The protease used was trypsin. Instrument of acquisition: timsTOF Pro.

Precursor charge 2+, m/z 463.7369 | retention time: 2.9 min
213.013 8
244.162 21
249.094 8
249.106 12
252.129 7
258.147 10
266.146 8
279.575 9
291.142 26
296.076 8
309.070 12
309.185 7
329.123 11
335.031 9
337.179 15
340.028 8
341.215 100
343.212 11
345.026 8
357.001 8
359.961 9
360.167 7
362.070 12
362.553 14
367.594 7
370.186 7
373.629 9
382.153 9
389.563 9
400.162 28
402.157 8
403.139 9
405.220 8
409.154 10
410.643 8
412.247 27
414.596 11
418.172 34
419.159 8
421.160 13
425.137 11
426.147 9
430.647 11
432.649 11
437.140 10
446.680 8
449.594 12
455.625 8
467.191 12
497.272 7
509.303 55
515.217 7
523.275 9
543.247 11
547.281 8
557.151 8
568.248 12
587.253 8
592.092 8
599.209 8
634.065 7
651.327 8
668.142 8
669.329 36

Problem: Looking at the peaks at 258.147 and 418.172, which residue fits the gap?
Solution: The gap equals 160.025 and corresponds to cysteine (C) with carbamidomethylation, which has a residue mass of 160.031.

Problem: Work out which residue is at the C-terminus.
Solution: Lysine, K.

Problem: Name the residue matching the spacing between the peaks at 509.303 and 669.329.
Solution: The gap equals 160.026 and corresponds to cysteine (C) with carbamidomethylation, which has a residue mass of 160.031.

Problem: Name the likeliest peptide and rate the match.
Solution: EKC[Carbamidomethyl]PAPPK
Reliability: 95%
Not ruled out: n/a

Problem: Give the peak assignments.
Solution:
244.162 → y2
249.106 → b4-H2O 2+
258.147 → b2
266.146 → int(PAP)
329.123 → int(C[Carbamidomethyl]PA)
341.215 → y3
400.162 → b3-H2O
412.247 → y4
418.172 → b3
509.303 → y5
515.217 → b4
568.248 → b5-H2O
669.329 → y6

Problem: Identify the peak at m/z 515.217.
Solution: It is b4 at m/z 515.217: the first 4 residues (EKCP), charge 1+.

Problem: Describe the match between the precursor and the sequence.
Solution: With a calculated m/z of 463.7418, the error comes to -10.7 ppm.

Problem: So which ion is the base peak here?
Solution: The peak at m/z 341.215 belongs to y3, i.e. the last 3 residues (PPK), charge 1+.